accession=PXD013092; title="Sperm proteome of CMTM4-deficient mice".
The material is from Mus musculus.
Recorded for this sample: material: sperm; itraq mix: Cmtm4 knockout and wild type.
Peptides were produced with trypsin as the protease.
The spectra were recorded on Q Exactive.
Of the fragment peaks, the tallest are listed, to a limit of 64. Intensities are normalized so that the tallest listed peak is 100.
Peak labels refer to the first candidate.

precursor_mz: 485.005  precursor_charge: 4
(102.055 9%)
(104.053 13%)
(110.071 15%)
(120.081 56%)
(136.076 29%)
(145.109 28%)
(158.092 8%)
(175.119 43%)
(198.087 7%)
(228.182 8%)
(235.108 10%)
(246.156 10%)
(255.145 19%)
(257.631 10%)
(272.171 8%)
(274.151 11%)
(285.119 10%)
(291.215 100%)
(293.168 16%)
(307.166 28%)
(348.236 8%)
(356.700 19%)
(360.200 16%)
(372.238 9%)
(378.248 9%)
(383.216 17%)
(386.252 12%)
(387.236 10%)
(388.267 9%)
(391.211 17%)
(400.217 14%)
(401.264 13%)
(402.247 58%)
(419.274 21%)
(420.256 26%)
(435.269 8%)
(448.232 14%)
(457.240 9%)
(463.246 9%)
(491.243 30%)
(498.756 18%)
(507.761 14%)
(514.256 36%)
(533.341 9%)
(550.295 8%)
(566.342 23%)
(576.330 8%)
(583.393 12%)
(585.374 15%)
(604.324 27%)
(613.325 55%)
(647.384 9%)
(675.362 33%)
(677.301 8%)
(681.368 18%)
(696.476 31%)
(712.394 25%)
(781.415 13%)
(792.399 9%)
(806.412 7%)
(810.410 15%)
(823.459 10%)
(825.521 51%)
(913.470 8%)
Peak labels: 102.055 [Imm-E]; 104.053 [Imm-M]; 110.071 [Imm-H]; 120.081 [Imm-F]; 145.109 [intact tag]; 246.156 [b1]; 257.631 [b3++]; 291.215 [y1]; 307.166 [b4++]; 356.700 [b5++]; 383.216 [b2]; 391.211 [b6-H2O++]; 400.217 [b6++]; 401.264 [y2-H2O]; 402.247 [y2-NH3]; 419.274 [y2]; 448.232 [b7-H2O++]; 457.240 [b7++]; 498.756 [b8-H2O++]; 507.761 [b8++]; 514.256 [b3]; 566.342 [y3]; 613.325 [b4]; 681.368 [y4]; 712.394 [b5]; 781.415 [b6-H2O]; 792.399 [y5-H2O]; 810.410 [y5]; 913.470 [b7]
Sequence: (+144.10)-THMVVSNTLEDFQK(+144.10)
Est. probability: 99%
Lower-ranked matches: none
Modified residues: an iTRAQ 4-plex tag on the N-terminus and an iTRAQ 4-plex tag on K14 | Bond coverage: 13 of 13 | From protein: Bifunctional glutamate/proline--tRNA ligase (Eprs1, Q8CGC7) | Protein positions: 1422-1435 | Species: Mus musculus | Precursor neutral mass: 1935.991 Da | Order not fixed by the main ion series: none